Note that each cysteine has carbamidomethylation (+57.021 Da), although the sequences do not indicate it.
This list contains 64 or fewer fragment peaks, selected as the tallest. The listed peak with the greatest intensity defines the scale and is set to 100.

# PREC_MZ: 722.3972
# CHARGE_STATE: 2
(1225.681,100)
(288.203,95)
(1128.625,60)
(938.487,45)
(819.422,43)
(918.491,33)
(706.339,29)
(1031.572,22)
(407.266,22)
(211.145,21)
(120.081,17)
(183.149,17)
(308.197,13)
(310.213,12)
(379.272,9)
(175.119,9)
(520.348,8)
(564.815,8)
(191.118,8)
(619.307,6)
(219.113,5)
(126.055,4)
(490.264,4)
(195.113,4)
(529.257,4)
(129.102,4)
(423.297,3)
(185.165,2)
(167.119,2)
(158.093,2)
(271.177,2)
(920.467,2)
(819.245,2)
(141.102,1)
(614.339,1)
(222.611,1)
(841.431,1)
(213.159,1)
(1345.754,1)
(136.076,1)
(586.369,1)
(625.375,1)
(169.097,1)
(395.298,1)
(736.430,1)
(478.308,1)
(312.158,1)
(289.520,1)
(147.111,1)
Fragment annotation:
Imm-F	120.08
AP-CO internal	141.10
y1-NH3	158.09
PP-CO internal	167.12
AP internal	169.10
y1	175.12
PL-CO internal	183.15
LV-CO internal	185.17
a2	191.12
PP internal	195.11
PL internal	211.15
LV internal	213.16
b2	219.11
y2-NH3	271.18
y2	288.20
PPL internal	308.20
PLV internal	310.21
PPLV internal	407.27
PLVI internal	423.30
y4	490.26
PPLVI internal	520.35
y10++	564.82
y5	619.31
b6	625.38
y6	706.34
y7	819.42
y8	918.49
y9	1031.57
y10	1128.63
y11	1225.68
Sequence: FAPPLVISESDLR
How sure: 99%
Other candidates: none found
Mods: none
Calculated monoisotopic mass: 1442.7769 Da
Error: +2.0 ppm
Intensity explained: 87%
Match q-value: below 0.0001
From protein: Ornithine aminotransferase (BJF96_g1823, A0A2J8F4Y4)
Protein positions: 410-422
Taxon: Verticillium dahliae
Precursor neutral mass: 1442.780 Da
Residues the ladder does not order: F1-A2, S10-D11

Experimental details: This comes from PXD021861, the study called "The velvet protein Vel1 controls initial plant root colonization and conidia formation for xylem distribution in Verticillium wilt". The biological source of the sample is Verticillium dahliae JR2. Sample conditions: strain: JR2; material: mycelium; medium: potato dextrose medium; time: 72 h growth; extract: GFP-Trap affinity pull-down. Digested with trypsin. Mass spectrometer used: Q Exactive HF. Note that fragments of known charge are reported as if singly charged.